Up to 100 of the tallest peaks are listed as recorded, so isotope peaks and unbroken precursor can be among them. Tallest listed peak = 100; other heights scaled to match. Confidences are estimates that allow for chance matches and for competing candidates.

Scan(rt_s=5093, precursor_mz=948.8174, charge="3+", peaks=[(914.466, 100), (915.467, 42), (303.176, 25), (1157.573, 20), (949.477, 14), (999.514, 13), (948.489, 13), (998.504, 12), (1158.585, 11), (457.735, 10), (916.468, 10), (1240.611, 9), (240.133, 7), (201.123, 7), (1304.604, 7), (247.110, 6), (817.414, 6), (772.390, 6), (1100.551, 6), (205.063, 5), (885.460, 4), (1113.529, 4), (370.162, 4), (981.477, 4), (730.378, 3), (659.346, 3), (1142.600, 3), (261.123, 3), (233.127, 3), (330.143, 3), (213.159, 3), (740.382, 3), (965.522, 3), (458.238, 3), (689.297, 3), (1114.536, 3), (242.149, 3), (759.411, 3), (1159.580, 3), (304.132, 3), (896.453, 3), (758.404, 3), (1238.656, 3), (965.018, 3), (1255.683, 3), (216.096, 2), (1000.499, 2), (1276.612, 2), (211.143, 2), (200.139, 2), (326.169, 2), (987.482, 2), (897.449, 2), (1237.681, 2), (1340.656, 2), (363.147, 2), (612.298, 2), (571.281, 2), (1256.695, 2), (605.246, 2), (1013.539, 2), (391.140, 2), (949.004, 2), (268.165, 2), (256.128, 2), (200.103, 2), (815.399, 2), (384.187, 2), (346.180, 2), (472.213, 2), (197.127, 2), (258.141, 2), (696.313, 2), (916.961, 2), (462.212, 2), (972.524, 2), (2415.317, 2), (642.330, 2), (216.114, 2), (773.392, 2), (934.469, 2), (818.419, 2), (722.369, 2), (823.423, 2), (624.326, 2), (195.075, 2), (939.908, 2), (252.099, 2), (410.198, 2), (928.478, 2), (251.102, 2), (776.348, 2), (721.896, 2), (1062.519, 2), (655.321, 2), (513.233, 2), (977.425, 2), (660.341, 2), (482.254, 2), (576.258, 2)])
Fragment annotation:
y3+: 303.176
y6+: 659.346
y7+: 730.378
y8+: 817.414
y9+: 914.466
y9++: 457.735
y10+: 1100.551
y11+: 1157.573
y12+: 1304.604
y18++: 987.482
b3+: 258.141
b8+: 758.404
b12+: 1142.600
b13+: 1255.683
y6-NH3+: 642.330
y9-H2O+: 896.453
y12-CH4SO+: 1240.611
b3-H2O+: 240.133
b8-H2O+: 740.382
b13-H2O+: 1237.681
b13-NH3+: 1238.656
QA internal: 200.103
SL internal: 201.123
M(ox)G internal: 205.063
LV internal: 213.159
QI internal: 242.149
VM(ox) internal: 247.110
PSA internal: 256.128
VM(ox)G internal: 304.132
PSAQ internal: 384.187
M(ox)GW internal: 391.140
PSAQID internal: 612.298
y9++ isotope: 458.238
y8+ isotope: 818.419
y9-H2O+ isotope: 897.449
y9+ isotope: 915.467
y9+ 2nd isotope: 916.468
y11+ isotope: 1158.585
y11+ 2nd isotope: 1159.580
b13+ isotope: 1256.695
ID: LGSLSTQALVDGLWVM(ox)GWPSAQIDGAR
Probability correct: 0.98
Modified residues: oxidation on M16
Elemental formula: C126H198N34O39S
Precursor mass error: +1.0 ppm
Explained intensity: 65%
Species: Phaeodactylum tricornutum

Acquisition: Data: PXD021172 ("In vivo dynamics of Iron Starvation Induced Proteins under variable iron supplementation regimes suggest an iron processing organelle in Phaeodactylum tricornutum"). Organism: Phaeodactylum tricornutum. The sample: material: cells. Digestion was done with trypsin. The peptides were measured on Q Exactive Plus.